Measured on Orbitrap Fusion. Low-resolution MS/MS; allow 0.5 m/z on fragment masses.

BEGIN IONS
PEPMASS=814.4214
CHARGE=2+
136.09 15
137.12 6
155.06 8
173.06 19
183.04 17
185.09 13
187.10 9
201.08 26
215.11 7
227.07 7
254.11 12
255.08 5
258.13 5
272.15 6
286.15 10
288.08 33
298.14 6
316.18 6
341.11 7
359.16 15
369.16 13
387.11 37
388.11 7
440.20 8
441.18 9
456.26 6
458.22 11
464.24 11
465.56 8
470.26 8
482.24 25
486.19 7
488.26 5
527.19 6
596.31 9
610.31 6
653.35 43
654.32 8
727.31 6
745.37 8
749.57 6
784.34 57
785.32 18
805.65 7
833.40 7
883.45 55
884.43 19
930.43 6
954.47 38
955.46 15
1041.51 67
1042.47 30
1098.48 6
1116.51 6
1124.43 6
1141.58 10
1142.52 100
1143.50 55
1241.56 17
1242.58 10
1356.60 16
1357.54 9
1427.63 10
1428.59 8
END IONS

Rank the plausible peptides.
VTADVTSAVMGNPVTR[Label:13C(6)15N(4)]
Confidence in the match: 0.99
Alternative assignments: none

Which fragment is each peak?
| m/z | ion |
|---|---|
| 185.09 | y(1) |
| 286.15 | y(2) |
| 482.24 | y(4) |
| 596.31 | y(5) |
| 653.35 | y(6) |
| 784.34 | y(7) |
| 883.45 | y(8) |
| 954.47 | y(9) |
| 1041.51 | y(10) |
| 1142.52 | y(11) |
| 1241.56 | y(12) |
| 1356.60 | y(13) |
| 1427.63 | y(14) |
| 201.08 | b(2) |
| 272.15 | b(3) |
| 387.11 | b(4) |
| 486.19 | b(5) |
| 745.37 | b(8) |
| 464.24 | y(4)-H2O |
| 1124.43 | y(11)-H2O |
| 183.04 | b(2)-H2O |
| 254.11 | b(3)-H2O |
| 369.16 | b(4)-H2O |
| 727.31 | b(8)-H2O |
| 173.06 | a(2) |
| 359.16 | a(4) |
| 458.22 | a(5) |
| 388.11 | b(4) 13C |
| 654.32 | y(6) 13C |
| 785.32 | y(7) 13C |
| 884.43 | y(8) 13C |
| 955.46 | y(9) 13C |
| 1042.47 | y(10) 13C |
| 1143.50 | y(11) 13C |
| 1242.58 | y(12) 13C |
| 1357.54 | y(13) 13C |
| 1428.59 | y(14) 13C |

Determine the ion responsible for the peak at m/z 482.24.
m/z: 482.24 | Ion: y(4) | Description: the last 4 residues (PVTR), charge 1+

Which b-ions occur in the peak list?
b2, b3, b4, b5 and b8.